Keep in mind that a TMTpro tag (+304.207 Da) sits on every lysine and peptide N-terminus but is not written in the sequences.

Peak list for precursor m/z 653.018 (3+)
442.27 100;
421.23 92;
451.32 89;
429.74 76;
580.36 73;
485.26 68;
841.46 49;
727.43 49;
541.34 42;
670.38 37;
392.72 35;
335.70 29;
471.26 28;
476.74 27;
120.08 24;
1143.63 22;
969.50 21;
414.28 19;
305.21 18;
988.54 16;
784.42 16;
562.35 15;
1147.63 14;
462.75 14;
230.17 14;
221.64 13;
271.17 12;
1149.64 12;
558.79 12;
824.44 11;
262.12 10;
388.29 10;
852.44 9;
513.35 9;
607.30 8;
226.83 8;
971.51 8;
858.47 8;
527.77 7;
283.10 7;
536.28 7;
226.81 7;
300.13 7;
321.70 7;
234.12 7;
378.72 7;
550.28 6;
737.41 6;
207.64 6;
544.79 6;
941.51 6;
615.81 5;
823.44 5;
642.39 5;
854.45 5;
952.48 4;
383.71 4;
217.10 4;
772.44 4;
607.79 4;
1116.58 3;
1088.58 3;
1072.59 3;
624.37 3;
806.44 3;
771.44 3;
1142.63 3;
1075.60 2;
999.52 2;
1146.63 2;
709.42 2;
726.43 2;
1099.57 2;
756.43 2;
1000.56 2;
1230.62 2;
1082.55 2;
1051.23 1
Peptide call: HVENGQFNFEK [secure, 99%]
Modifications: only the fixed ones
Matched intensity: 71%
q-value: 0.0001
From protein: Ribonucleoside-diphosphate reductase (nrdA, Q6MLM3)
Measured neutral mass: 1956.032 Da
Peak assignments:
| m/z | ion |
|---|---|
| 120.08 | immonium F |
| 221.64 | b1^2 |
| 234.12 | FN-28 internal |
| 262.12 | FN internal |
| 271.17 | b2^2 |
| 300.13 | NGQ internal |
| 305.21 | intact tag |
| 335.70 | b3^2 |
| 383.71 | b4-18^2 |
| 392.72 | b4^2 |
| 414.28 | a1 |
| 421.23 | b5^2 |
| 442.27 | b1 |
| 451.32 | y1 |
| 476.74 | b6-17^2 |
| 485.26 | b6^2 |
| 513.35 | a2 |
| 541.34 | b2 |
| 550.28 | b7-17^2 |
| 558.79 | b7^2 |
| 562.35 | y2-18 |
| 580.36 | y2 |
| 607.30 | b8-17^2 |
| 615.81 | b8^2 |
| 642.39 | a3 |
| 670.38 | b3 |
| 709.42 | y3-18 |
| 727.43 | y3 |
| 756.43 | a4 |
| 784.42 | b4 |
| 823.44 | b5-18 |
| 824.44 | y4-17 |
| 941.51 | a6 |
| 952.48 | b6-17 |
| 969.50 | b6 |
| 971.51 | y5-17 |
| 988.54 | y5 |
| 1088.58 | a7 |
| 1116.58 | b7 |
| 1230.62 | b8 |

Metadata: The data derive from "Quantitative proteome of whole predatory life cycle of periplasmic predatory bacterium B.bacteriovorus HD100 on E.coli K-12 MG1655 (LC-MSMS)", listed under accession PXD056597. Sample organism: Bdellovibrio bacteriovorus HD100. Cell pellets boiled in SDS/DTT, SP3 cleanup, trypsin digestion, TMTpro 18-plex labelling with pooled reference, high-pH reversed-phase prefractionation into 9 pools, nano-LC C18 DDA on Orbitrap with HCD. Conditions of this sample: strain: HD100 and K-12 MG1655; material: cell pellet; genotype: wild type; medium: Ca/HEPES buffer. The proteins had been digested by trypsin. The experiment used Orbitrap Fusion Lumos as its mass spectrometer.